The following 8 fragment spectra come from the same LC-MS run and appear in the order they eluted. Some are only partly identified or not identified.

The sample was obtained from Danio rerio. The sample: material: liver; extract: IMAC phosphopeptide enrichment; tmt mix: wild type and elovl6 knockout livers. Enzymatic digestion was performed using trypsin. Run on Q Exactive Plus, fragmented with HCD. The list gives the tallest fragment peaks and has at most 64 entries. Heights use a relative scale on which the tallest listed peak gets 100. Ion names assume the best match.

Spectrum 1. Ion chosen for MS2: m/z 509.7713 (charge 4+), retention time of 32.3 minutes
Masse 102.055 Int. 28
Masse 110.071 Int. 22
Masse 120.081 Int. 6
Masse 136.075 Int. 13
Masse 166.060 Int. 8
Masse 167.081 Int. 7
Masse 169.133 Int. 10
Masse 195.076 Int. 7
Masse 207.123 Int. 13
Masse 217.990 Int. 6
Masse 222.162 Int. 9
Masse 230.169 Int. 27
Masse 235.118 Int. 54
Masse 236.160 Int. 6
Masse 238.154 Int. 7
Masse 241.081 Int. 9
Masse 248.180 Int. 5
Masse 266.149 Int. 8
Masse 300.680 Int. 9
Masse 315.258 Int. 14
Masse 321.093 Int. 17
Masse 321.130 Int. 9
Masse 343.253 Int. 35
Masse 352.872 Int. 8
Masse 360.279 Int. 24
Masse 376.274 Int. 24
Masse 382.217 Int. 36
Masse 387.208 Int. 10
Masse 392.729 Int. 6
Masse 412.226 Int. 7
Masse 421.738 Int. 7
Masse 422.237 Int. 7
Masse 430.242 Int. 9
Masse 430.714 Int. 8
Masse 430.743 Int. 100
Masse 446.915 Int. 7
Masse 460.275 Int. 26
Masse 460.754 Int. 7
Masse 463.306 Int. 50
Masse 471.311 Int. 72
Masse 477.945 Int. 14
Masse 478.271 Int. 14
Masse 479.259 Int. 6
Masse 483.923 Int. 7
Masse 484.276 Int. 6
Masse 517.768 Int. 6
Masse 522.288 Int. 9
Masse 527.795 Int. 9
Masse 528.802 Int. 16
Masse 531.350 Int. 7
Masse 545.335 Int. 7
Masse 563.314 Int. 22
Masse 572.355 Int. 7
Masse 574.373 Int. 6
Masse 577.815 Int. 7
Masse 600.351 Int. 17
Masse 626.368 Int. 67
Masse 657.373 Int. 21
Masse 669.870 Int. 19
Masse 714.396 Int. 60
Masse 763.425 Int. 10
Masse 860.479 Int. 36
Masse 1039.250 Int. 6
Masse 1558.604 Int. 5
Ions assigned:
immonium E	102.055
immonium H	110.071
immonium Y	136.075
PH-CO internal	207.123
tag ion	230.169
PH internal	235.118
a1+	315.258
b1+	343.253
y7+++	352.872
y1+	376.274
y4++	382.217
y5-H2O++	421.738
y5-H2O++ 13C	422.237
y5++	430.743
y2+	463.306
b2+	471.311
y7++	528.802
y8-H3PO4++	563.314
a3+	572.355
b3+	600.351
y3+	626.368
b4+	657.373
y11-H3PO4++	669.870
b5+	714.396
y4+	763.425
y5+	860.479
Best match: [TMT6plex]-LQEGGVS[Phospho]PVPHYSK[TMT6plex]
Match confidence: confident, 99%
Other possibilities: n/a
Molecular formula: C83[13C]8H145N20[15N]2O28P | Mass error: +0.8 ppm | Backbone bonds with an ion: 11 of 13 | Neutral mass: 2035.056 Da | Order not fixed by the main ion series: V6-S7, P8-V9

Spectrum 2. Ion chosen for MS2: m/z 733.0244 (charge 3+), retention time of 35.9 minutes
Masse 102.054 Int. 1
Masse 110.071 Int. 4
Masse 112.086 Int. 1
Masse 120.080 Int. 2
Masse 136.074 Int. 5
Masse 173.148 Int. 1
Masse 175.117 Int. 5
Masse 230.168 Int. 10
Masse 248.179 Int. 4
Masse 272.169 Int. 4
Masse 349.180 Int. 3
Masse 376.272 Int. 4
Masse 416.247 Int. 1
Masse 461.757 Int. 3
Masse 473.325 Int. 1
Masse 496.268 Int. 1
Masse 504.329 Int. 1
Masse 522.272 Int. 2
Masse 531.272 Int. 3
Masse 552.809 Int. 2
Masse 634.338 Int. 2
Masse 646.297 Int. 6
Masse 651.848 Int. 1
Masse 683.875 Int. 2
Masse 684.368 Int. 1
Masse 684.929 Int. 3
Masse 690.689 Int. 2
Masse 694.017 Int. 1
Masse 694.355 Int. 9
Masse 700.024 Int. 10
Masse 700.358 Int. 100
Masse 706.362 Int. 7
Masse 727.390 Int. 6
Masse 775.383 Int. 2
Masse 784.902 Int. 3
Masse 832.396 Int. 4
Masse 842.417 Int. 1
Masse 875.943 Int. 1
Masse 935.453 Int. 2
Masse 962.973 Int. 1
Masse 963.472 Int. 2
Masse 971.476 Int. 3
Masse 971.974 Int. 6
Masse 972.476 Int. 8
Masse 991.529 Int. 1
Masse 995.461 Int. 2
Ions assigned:
immonium E	102.054
immonium R-NH3	112.086
immonium Y	136.074
y1+	175.117
tag ion	230.168
y3+	349.180
b1+	416.247
y6++	461.757
y7-H3PO4++	496.268
b2+	531.272
y8-H3PO4++	552.809
y9-H3PO4++	634.338
b3+	646.297
y10-H3PO4++	683.875
precursor-H3PO4+++	700.358
y11-H3PO4++	727.390
y12-H3PO4++	784.902
b5+	832.396
y13-H3PO4++	842.417
b11-H3PO4++	875.943
b13-H3PO4++	962.973
b13-H3PO4++ 13C	963.472
y7-H3PO4+	991.529
b6+	995.461
Best match: [TMT6plex]-WDDSVYLS[Phospho]SK[TMT6plex]ESSR
Match confidence: fairly confident, 90%
Other possibilities: [TMT6plex]-WDDSVYLSS[Phospho]K[TMT6plex]ESSR, doubtful, 10%
The site of the modification is ambiguous.
Molecular formula: C87[13C]8H148N21[15N]2O34P | Mass error: +0.4 ppm | Backbone bonds with an ion: 8 of 13 | Neutral mass: 2196.051 Da | Order not fixed by the main ion series: S4-V5, L7-S8, S9-E11

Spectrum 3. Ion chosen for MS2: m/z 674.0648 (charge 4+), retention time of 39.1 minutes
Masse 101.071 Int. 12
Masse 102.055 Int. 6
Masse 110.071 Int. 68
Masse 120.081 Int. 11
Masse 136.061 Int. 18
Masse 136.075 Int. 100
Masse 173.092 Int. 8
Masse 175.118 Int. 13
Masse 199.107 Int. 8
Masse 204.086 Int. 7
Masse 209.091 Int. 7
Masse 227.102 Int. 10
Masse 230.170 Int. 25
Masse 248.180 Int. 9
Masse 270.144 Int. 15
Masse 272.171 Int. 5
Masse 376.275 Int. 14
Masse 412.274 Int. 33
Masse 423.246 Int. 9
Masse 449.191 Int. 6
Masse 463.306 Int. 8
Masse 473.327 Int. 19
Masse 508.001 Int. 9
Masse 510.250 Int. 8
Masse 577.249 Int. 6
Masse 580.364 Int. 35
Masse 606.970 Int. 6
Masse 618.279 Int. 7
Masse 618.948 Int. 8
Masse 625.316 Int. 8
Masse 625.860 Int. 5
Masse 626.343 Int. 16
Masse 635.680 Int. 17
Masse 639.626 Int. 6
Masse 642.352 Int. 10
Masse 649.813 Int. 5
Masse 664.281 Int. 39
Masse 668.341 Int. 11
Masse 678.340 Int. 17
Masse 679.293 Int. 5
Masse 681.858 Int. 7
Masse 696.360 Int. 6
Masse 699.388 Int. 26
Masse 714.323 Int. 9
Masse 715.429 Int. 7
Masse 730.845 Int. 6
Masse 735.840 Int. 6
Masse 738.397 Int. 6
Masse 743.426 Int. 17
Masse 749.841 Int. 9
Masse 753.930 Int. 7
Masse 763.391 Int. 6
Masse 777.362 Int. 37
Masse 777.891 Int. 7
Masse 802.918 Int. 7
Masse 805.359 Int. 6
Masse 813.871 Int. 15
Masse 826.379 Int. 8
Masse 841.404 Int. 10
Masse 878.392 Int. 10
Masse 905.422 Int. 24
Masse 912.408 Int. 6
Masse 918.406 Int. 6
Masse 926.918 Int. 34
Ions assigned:
immonium Q	101.071
immonium H	110.071
immonium F	120.081
immonium Y	136.075
tag ion	230.170
y1+	376.275
b2-H3PO4+	412.274
y2+	463.306
b2+	510.250
y9-NH3++	696.360
y10-NH3++	777.891
Best match: [TMT6plex]-T[Phospho]VPS[Phospho]NPHYFFYC[Carbamidomethyl]LQSSK[TMT6plex]
Match confidence: doubtful, 35%
Other possibilities: [TMT6plex]-T[Phospho]VPSNPHY[Phospho]FFYC[Carbamidomethyl]LQSSK[TMT6plex], doubtful, 10%; [TMT6plex]-T[Phospho]VPSNPHYFFY[Phospho]C[Carbamidomethyl]LQSSK[TMT6plex], doubtful, 5%
The site of the modification is ambiguous.
Neutral mass: 2692.230 Da

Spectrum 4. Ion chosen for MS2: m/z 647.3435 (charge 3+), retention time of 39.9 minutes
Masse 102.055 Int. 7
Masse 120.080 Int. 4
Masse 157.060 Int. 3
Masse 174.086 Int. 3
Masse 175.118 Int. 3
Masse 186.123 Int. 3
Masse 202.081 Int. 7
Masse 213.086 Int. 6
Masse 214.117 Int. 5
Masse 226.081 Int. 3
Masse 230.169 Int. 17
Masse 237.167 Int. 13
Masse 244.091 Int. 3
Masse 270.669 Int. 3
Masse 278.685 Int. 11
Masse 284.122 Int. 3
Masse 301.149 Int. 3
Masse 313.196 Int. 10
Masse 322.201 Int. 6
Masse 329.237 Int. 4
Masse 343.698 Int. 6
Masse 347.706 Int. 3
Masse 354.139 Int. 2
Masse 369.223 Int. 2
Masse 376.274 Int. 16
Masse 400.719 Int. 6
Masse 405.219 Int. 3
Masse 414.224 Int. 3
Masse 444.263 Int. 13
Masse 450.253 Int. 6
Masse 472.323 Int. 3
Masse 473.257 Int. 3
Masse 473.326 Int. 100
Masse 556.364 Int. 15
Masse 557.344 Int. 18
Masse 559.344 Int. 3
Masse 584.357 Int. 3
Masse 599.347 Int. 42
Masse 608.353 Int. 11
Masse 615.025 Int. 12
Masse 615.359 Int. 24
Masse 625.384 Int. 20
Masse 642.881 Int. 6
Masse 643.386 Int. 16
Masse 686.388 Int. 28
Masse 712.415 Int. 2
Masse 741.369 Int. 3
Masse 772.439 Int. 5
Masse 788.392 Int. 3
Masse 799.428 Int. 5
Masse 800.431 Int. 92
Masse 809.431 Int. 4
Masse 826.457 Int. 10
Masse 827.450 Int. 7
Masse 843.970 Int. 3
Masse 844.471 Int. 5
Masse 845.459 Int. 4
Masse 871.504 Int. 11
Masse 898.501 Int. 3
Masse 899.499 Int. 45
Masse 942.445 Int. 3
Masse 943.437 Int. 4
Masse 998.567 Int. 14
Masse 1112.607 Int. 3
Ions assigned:
immonium E	102.055
NS-CO internal	174.086
NV-CO internal	186.123
NS internal	202.081
NV internal	214.117
EN-H2O internal	226.081
tag ion	230.169
y2++	237.167
EN internal	244.091
y3-H3PO4++	278.685
VNS internal	301.149
y4-H3PO4++	322.201
b1+	329.237
y1+	376.274
b2+	444.263
y2+	473.326
y3-H3PO4+	556.364
b3+	557.344
b4+	686.388
y4+	741.369
a5+	772.439
b5+	800.431
y6-H3PO4+	844.471
a6+	871.504
b6+	899.499
y6+	942.445
b7+	998.567
b8+	1112.607
Best match: [TMT6plex]-VDLENVVNSST[Phospho]PK[TMT6plex]
Match confidence: confident, 98%
Other possibilities: n/a
Molecular formula: C75[13C]8H141N18[15N]2O30P | Mass error: +0.9 ppm | Backbone bonds with an ion: 11 of 12 | Neutral mass: 1939.009 Da | Order not fixed by the main ion series: S10-T11

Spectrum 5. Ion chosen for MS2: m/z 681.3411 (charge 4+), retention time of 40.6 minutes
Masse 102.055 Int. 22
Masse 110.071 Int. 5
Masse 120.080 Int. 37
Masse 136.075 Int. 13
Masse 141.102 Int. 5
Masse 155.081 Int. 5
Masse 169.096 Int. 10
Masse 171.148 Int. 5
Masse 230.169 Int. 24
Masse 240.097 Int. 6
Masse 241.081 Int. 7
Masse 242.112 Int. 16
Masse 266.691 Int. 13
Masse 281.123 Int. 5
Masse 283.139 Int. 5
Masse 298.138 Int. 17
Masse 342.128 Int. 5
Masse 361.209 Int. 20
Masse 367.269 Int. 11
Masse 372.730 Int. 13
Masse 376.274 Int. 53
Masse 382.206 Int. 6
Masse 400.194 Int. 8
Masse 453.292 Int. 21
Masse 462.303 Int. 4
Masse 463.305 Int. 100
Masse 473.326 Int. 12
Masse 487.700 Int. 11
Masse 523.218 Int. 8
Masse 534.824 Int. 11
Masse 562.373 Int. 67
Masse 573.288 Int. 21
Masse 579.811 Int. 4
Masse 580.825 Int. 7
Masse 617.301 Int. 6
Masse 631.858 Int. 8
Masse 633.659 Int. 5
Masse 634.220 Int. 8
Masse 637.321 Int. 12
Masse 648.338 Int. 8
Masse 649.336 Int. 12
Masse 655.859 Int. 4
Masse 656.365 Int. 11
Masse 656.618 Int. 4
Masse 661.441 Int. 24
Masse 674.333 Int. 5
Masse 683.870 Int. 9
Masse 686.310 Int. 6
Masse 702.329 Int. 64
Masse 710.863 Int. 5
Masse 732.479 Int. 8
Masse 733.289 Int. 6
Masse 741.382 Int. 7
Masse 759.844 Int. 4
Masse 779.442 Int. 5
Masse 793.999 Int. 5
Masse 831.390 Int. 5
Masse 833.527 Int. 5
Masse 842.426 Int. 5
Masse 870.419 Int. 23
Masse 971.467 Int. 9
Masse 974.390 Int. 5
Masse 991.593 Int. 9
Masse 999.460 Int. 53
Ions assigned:
immonium E	102.055
PA-CO internal	141.102
PA internal	169.096
tag ion	230.169
PNA internal	283.139
EPA internal	298.138
PDE internal	342.128
b1+	361.209
y1+	376.274
PNAV internal	382.206
y2+	463.305
y3+	562.373
b3+	573.288
PSS[Phospho]PNA internal	634.220
y4+	661.441
a4+	674.333
b4+	702.329
y5+	732.479
y6+	833.527
a6+	842.426
b6+	870.419
a7+	971.467
y8+	991.593
b7+	999.460
Best match: [TMT6plex]-MPDEPAEPSS[Phospho]PNAVSATAVVSK[TMT6plex]
Match confidence: leaning, 80%
Other possibilities: [TMT6plex]-MPDEPAEPS[Phospho]SPNAVSATAVVSK[TMT6plex], doubtful, 15%
The site of the modification is ambiguous.
Neutral mass: 2721.335 Da

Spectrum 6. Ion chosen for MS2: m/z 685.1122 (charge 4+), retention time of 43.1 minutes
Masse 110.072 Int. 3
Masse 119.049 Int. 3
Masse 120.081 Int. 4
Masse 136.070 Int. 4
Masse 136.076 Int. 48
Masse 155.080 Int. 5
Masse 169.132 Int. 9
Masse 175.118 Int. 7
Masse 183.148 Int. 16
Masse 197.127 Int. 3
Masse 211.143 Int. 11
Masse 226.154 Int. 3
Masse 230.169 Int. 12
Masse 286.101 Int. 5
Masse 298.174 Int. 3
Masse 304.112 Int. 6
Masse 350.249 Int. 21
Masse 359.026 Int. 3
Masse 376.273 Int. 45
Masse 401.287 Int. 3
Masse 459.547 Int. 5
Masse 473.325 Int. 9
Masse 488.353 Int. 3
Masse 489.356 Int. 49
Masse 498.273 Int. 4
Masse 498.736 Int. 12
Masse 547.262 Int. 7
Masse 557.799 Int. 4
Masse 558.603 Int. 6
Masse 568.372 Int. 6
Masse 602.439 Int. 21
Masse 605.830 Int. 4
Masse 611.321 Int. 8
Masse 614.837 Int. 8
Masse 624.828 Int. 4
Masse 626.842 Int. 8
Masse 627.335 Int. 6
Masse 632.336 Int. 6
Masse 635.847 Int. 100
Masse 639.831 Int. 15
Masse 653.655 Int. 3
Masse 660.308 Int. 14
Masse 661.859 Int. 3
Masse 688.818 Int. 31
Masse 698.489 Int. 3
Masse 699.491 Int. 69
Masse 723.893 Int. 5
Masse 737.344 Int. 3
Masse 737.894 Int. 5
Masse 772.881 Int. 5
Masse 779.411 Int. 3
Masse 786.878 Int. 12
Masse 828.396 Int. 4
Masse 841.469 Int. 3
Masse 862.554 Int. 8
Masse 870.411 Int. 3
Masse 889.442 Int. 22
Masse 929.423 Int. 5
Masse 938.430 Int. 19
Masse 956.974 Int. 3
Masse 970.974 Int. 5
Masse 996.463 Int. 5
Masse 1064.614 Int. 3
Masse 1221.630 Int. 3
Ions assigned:
immonium Y	136.076
GP internal	155.080
PV-CO internal	169.132
PL-CO internal	183.148
PV internal	197.127
PL internal	211.143
tag ion	230.169
TSD-H2O internal	286.101
PVT internal	298.174
TSD internal	304.112
y4++	350.249
y1+	376.273
y2+	489.356
b8-H3PO4++	498.273
b7++	498.736
b8++	547.262
b3-H2O+	568.372
y3+	602.439
b10-H3PO4++	611.321
b11-H3PO4++	639.831
b10++	660.308
b11++	688.818
y4+	699.491
b12++	737.344
b13-H3PO4++	737.894
b13++	786.878
b14-H2O++	828.396
b6-H3PO4+	841.469
y5+	862.554
b16-H3PO4++	889.442
b16-H2O++	929.423
b16++	938.430
b17-H3PO4++	970.974
b7+	996.463
y7+	1064.614
b10-H3PO4+	1221.630
Best match: [TMT6plex]-RLSGS[Phospho]EGPPEGPVTSDYPLLK[TMT6plex]
Match confidence: leaning, 65%
Other possibilities: [TMT6plex]-RLS[Phospho]GSEGPPEGPVTSDYPLLK[TMT6plex], doubtful, 35%
The site of the modification is ambiguous.
Neutral mass: 2736.420 Da

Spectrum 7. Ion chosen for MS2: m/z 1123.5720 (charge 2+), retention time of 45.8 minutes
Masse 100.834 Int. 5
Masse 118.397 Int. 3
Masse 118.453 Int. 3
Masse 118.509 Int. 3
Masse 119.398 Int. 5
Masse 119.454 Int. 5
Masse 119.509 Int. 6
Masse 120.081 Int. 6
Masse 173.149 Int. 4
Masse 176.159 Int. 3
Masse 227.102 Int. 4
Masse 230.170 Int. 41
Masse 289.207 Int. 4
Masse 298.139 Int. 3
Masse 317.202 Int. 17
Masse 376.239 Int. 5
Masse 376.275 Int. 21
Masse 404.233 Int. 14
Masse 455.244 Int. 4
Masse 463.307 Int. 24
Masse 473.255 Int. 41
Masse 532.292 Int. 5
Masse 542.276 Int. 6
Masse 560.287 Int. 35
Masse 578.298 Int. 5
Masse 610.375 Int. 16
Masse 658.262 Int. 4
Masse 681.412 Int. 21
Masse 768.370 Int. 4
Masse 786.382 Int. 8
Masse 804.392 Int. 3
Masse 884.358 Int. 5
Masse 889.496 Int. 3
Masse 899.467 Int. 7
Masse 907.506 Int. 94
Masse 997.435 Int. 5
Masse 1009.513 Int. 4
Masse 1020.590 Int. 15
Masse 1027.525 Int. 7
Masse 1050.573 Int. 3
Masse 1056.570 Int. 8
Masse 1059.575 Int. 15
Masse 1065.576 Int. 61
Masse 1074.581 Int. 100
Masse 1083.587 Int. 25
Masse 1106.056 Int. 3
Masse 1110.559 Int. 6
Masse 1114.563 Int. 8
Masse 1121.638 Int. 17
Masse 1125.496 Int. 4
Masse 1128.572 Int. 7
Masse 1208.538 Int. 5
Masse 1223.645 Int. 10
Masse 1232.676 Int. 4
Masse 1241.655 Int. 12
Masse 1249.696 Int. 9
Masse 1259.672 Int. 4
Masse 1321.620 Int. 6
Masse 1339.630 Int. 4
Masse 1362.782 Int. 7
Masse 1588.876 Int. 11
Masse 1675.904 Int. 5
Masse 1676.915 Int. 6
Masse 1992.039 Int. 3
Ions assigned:
immonium F	120.081
PE internal	227.102
tag ion	230.170
a1+	289.207
PEA internal	298.139
b1+	317.202
a2+	376.239
y1+	376.275
b2+	404.233
y2+	463.307
b3-H3PO4+	473.255
b4-H3PO4+	560.287
y3+	610.375
b4+	658.262
y4+	681.412
b6-H3PO4+	786.382
b6+	884.358
y6-H2O+	889.496
b7-H3PO4+	899.467
y6+	907.506
b7+	997.435
y7+	1020.590
b8-H3PO4+	1027.525
precursor-H3PO4++	1074.581
precursor-H2O++	1114.563
y8+	1121.638
b8+	1125.496
b9-H3PO4+	1128.572
b9-H2O+	1208.538
y9-NH3+	1232.676
b10-H3PO4+	1241.655
y9+	1249.696
b10-H2O+	1321.620
b10+	1339.630
y10+	1362.782
y12+	1588.876
y13+	1675.904
y13+ 13C	1676.915
Best match: [TMT6plex]-SSS[Phospho]SPELQTLPEAFSK[TMT6plex]
Match confidence: leaning, 75%
Other possibilities: [TMT6plex]-SSSS[Phospho]PELQTLPEAFSK[TMT6plex], doubtful, 25%
The site of the modification is ambiguous.
Neutral mass: 2245.129 Da

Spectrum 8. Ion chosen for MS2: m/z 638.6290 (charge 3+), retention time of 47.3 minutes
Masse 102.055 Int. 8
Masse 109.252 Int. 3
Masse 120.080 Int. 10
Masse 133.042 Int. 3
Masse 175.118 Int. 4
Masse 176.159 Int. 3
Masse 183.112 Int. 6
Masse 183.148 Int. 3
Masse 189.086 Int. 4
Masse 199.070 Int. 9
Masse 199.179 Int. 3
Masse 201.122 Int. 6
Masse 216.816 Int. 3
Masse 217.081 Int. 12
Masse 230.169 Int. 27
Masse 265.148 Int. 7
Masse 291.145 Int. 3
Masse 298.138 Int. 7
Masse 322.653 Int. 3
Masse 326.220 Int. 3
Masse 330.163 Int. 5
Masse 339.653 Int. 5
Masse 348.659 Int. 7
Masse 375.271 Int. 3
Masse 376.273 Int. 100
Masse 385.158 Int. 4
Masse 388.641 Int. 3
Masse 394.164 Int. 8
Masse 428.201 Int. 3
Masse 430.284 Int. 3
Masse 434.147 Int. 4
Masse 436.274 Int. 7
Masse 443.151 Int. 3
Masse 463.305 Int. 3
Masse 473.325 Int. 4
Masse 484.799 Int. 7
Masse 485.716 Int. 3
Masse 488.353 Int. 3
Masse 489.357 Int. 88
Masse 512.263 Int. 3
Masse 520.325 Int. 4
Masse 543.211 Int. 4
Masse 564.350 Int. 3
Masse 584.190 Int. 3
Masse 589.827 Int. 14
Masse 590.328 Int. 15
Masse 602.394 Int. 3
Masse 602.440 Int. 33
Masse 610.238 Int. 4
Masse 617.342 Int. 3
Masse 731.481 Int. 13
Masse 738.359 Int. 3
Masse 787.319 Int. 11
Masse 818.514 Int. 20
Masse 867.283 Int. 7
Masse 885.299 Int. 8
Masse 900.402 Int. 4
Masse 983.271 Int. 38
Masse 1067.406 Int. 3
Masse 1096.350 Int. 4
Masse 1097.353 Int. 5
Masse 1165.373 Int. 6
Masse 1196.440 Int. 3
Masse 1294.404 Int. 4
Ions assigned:
immonium E	102.055
immonium C(cam)	133.042
LS-H2O internal	183.112
SE-CO internal	189.086
SE-H2O internal	199.070
LS internal	201.122
SE internal	217.081
tag ion	230.169
LSE internal	330.163
y1+	376.273
y2+	489.357
y3+	602.440
b4-H3PO4+	610.238
y4+	731.481
y5+	818.514
b6-H3PO4+	885.299
b6+	983.271
b7+	1096.350
b7+ 13C	1097.353
b8-H2O+	1165.373
Best match: [TMT6plex]-S[Phospho]SS[Phospho]GC[Carbamidomethyl]DLSELIK[TMT6plex]
Match confidence: doubtful, 35%
Other possibilities: [TMT6plex]-SS[Phospho]S[Phospho]GC[Carbamidomethyl]DLSELIK[TMT6plex], doubtful, 35%; [TMT6plex]-S[Phospho]S[Phospho]SGC[Carbamidomethyl]DLSELIK[TMT6plex], doubtful, 30%
The site of the modification is ambiguous.
Neutral mass: 1912.865 Da